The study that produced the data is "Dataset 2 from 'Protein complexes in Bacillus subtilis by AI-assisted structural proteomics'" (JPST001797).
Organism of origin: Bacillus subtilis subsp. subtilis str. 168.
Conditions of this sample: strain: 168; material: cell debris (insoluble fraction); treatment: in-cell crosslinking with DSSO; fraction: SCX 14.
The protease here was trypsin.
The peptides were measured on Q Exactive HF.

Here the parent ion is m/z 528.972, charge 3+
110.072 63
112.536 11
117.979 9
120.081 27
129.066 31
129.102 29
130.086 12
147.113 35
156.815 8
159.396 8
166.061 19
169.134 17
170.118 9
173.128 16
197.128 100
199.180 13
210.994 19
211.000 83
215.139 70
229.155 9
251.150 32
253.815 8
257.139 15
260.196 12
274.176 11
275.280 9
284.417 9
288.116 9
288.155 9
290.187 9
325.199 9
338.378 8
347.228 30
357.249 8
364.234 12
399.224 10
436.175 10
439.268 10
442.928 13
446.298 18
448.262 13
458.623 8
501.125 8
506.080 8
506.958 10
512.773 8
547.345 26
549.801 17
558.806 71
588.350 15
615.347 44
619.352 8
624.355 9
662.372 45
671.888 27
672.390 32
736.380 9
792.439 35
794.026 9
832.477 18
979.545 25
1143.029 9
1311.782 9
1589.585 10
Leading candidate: EILIHFGIDTVSLK
Probability: 0.99
Modified residues: none
Calculated monoisotopic mass: 1583.8923 Da
Matched intensity: 56%
Cleavages seen: 11 of 13
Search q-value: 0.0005
Protein's organism: Bacillus subtilis
Neutral mass: 1583.894 Da
Residues the ladder does not order: E1-I2, G7-I8
Assignments: 110.07 = imm. H; 120.08 = imm. F; 129.10 = y_1-H2O; 130.09 = y_1-NH3; 147.11 = y_1; 215.14 = a_2; 251.15 = IH internal; 260.20 = y_2; 274.18 = y_5²⁺; 288.16 = TVS internal; 347.23 = y_3; 364.23 = LIH internal; 446.30 = y_4; 448.26 = y_12³⁺; 547.35 = y_5; 549.80 = y_10-H2O²⁺; 558.81 = y_10²⁺; 588.35 = b_5-H2O; 615.35 = y_11²⁺; 662.37 = y_6; 671.89 = y_12²⁺; 672.39 = y_12²⁺ isotope; 792.44 = b_7-H2O; 832.48 = y_8; 979.55 = y_9